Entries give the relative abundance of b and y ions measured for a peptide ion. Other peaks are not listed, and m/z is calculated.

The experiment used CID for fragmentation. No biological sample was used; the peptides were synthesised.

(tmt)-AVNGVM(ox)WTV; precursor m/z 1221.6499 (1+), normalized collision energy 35
400.276 : 130 <b2>
514.319 : 230 <b3>
552.249 : 20 <y4>
571.340 : 300 <b4>
670.409 : 999 <b5>
817.444 : 529 <b6>
822.381 : 50 <y7>
921.450 : 70 <y8>
1003.523 : 739 <b7>
1104.571 : 949 <b8>

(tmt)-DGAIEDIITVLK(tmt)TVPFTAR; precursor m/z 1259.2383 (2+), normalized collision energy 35
402.219 : 50 <b2>
473.256 : 160 <b3>
494.272 : 10 <y4>
586.340 : 130 <b4>
591.325 : 390 <y5>
631.395 : 20 <y9++>
680.929 : 10 <y10++>
690.393 : 110 <y6>
715.382 : 180 <b5>
731.453 : 40 <y11++>
791.441 : 200 <y7>
830.409 : 999 <b6>
914.545 : 50 <b13++>
943.493 : 330 <b7>
964.079 : 50 <b14++>
966.572 : 30 <y15++>
1012.606 : 10 <b15++>
1056.578 : 310 <b8>
1058.633 : 20 <y17++>
1087.143 : 669 <y18++>
1136.664 : 20 <b17++>
1148.699 : 260 <y8>
1157.625 : 100 <b9>
1172.182 : 70 <b18++>
1261.783 : 230 <y9>
1360.851 : 190 <y10>
1369.778 : 100 <b11>
1461.899 : 529 <y11>
1574.983 : 350 <y12>
1688.067 : 569 <y13>
1727.036 : 120 <b12>
1803.094 : 200 <y14>
1828.083 : 80 <b13>
1927.152 : 160 <b14>
1932.137 : 150 <y15>

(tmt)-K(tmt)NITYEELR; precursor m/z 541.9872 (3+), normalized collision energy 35
175.119 : 30 <y1>
288.203 : 280 <y2>
294.218 : 20 <b1++>
351.239 : 40 <b2++>
407.781 : 60 <b3++>
417.246 : 30 <y3>
458.305 : 70 <b4++>
604.358 : 200 <b6++>
668.879 : 999 <b7++>
709.352 : 20 <y5>
725.421 : 100 <b8++>
810.399 : 50 <y6>
1037.526 : 10 <y8>

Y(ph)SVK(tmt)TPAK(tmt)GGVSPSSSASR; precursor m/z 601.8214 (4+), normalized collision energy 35
262.151 : 10 <y2>
331.069 : 30 <b2>
333.188 : 10 <y3>
346.172 : 120 <y7++>
389.688 : 110 <y8++>
394.201 : 50 <b4++>
420.220 : 30 <y4>
430.137 : 20 <b3>
444.725 : 150 <b5++>
450.251 : 10 <y12+++>
471.935 : 40 <b8+++>
473.930 : 20 <y13+++>
493.251 : 30 <b6++>
496.244 : 30 <y11++>
506.281 : 609 <y14+++>
509.949 : 30 <b10+++>
528.770 : 60 <b7++>
539.963 : 140 <y15+++>
542.972 : 240 <b11+++>
571.983 : 250 <b12+++>
594.284 : 60 <y6>
633.344 : 40 <b14+++>
659.049 : 180 <y16+++>
662.355 : 20 <b15+++>
674.873 : 90 <y12++>
691.337 : 160 <y7>
692.072 : 110 <y17+++>
707.399 : 50 <b8++>
710.391 : 70 <y13++>
721.083 : 30 <y18+++>
735.910 : 30 <b9++>
744.056 : 50 <b18+++>
758.918 : 999 <y14++>
764.420 : 30 <b10++>
778.369 : 120 <y8>
787.395 : 60 <b4>
809.442 : 150 <y15++>
813.955 : 90 <b11++>
857.471 : 40 <b12++>
888.443 : 20 <b5>
991.480 : 30 <y11>

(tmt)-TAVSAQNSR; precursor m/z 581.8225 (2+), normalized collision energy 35
175.119 : 262 <y1>
252.630 : 24 <y4++>
262.151 : 119 <y2>
288.148 : 24 <y5++>
331.218 : 476 <b1>
331.664 : 48 <y6++>
376.194 : 95 <y3>
381.199 : 71 <y7++>
402.255 : 666 <b2>
416.717 : 143 <y8++>
501.323 : 999 <b3>
504.252 : 190 <y4>
575.290 : 262 <y5>
588.355 : 380 <b4>
659.393 : 452 <b5>
662.322 : 904 <y6>
761.390 : 595 <y7>
787.451 : 785 <b6>
832.427 : 928 <y8>
901.494 : 452 <b7>
988.526 : 476 <b8>

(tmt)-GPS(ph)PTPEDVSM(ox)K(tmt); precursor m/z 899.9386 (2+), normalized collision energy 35
287.192 : 90 <b1>
376.276 : 70 <y1>
384.244 : 20 <b2>
523.311 : 20 <y2>
551.243 : 150 <b3>
610.343 : 50 <y3>
708.320 : 20 <y10++>
709.412 : 280 <y4>
749.343 : 30 <b5>
756.846 : 30 <y11++>
824.439 : 70 <y5>
846.396 : 120 <b6>
953.481 : 10 <y6>
975.439 : 40 <b7>
1050.534 : 290 <y7>
1090.466 : 230 <b8>
1189.534 : 40 <b9>
1248.634 : 999 <y9>
1415.633 : 10 <y10>
1423.601 : 10 <b11>
1512.685 : 30 <y11>

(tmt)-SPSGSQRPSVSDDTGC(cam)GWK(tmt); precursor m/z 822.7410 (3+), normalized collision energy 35
317.202 : 90 <b1>
376.276 : 90 <y1>
465.254 : 90 <b7++>
501.287 : 20 <b3>
558.308 : 30 <b4>
562.355 : 40 <y2>
584.269 : 10 <y8++>
606.830 : 20 <b10++>
619.377 : 100 <y3>
627.785 : 10 <y9++>
645.341 : 30 <b5>
650.346 : 30 <b11++>
677.319 : 10 <y10++>
707.860 : 490 <b12++>
720.835 : 20 <y11++>
765.373 : 999 <b13++>
769.361 : 40 <y12++>
773.399 : 110 <b6>
779.407 : 80 <y4>
836.429 : 60 <y5>
844.408 : 30 <b15++>
924.423 : 20 <b16++>
929.500 : 20 <b7>
937.476 : 509 <y6>
952.934 : 20 <b17++>
954.957 : 20 <y15++>
983.468 : 40 <y16++>
1026.984 : 30 <y17++>
1045.974 : 70 <b18++>
1052.503 : 360 <y7>
1075.510 : 490 <y18++>
1113.585 : 10 <b9>
1167.530 : 20 <y8>
1254.562 : 50 <y9>
1353.631 : 10 <y10>
1414.712 : 30 <b12>
1529.739 : 30 <b13>
1537.715 : 40 <y12>